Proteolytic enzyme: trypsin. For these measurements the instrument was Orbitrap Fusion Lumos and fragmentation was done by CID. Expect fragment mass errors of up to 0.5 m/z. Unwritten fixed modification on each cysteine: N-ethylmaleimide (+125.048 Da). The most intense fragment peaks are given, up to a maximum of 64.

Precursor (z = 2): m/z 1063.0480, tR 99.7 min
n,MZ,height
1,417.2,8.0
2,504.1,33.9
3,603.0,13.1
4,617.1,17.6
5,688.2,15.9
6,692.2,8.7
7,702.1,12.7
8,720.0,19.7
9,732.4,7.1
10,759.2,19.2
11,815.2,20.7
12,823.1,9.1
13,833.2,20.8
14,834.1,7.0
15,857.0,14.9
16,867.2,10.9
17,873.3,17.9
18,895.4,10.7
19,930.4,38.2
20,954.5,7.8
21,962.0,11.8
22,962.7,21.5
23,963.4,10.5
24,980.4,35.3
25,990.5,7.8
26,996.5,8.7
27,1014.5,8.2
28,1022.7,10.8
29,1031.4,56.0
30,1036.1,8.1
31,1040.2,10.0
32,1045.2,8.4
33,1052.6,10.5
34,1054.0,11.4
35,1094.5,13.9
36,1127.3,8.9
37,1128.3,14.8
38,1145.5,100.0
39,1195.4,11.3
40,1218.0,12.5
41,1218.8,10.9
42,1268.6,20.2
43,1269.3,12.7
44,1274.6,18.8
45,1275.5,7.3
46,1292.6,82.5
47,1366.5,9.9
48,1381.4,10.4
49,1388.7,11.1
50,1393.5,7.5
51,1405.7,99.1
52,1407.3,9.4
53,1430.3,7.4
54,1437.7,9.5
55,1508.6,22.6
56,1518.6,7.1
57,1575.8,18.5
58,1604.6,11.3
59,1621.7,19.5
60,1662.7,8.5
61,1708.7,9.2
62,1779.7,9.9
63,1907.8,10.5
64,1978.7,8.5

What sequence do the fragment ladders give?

Precursor: m/z 1063.0480; charge: 2+; neutral mass: 2124.081 Da.

y-ion ladder, read starting at the C-terminus, from H2O plus a proton (19.018):
y 417.2: +398.2 = unidentified residues
y 504.1: +86.9 = S
y 617.1: +113.0 = L/I
y 688.2: +71.1 = A
y 759.2: +71.0 = A
y 873.3: +114.1 = N
y 930.4: +57.1 = G
y 1031.4: +101.0 = T
y 1145.5: +114.1 = N
y 1292.6: +147.1 = F
y 1405.7: +113.1 = L/I
y 1518.6: +112.9 = L/I
y 1575.8: +57.2 = G
y 1662.7: +86.9 = S
Last y ion to whole peptide (MH+): 462.4 = unidentified residues

b series (read from the N-terminus; start 1.007, a proton):
b 833.2: +832.2 = unidentified residues
b 980.4: +147.2 = F
b 1094.5: +114.1 = N
b 1195.4: +100.9 = T
b 1366.5: +171.1 = possibly G + N
b 1437.7: +71.2 = A
b 1508.6: +70.9 = A
b 1621.7: +113.1 = L/I
b 1708.7: +87.0 = S
b 1779.7: +71.0 = A
b 1907.8: +128.1 = K/Q
b 1978.7: +70.9 = A
How far from the last b ion to MH+ minus water? 128.4 = K/Q

That gives [gap 462.4]SGLLFNTGNAALSA(K/Q)A(K/Q); these steps do not settle the rest. Each L may be isoleucine.

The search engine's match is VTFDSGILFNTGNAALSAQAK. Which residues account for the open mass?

VTFD weighs 462.211, for the gap of 462.4.
Whole peptide: calculated 2124.085 Da, measured 2124.081.

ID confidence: almost certain
Peak identities:
417.2: y4
504.1: y5
617.1: y6
688.2: y7
759.2: y8
873.3: y9
930.4: y10
1031.4: y11
1145.5: y12
1292.6: y13
1405.7: y14
1518.6: y15
1575.8: y16
1662.7: y17
833.2: b8
980.4: b9
1094.5: b10
1195.4: b11
1366.5: b13
1437.7: b14
1508.6: b15
1621.7: b16
1708.7: b17
1779.7: b18
1907.8: b19
1978.7: b20
1014.5: y11-NH3
1274.6: y13-H2O
702.1: b7-H2O
815.2: b8-H2O
1604.6: b16-NH3
692.2: a7
1054.0: precursor-H2O++
834.1: b8 isotope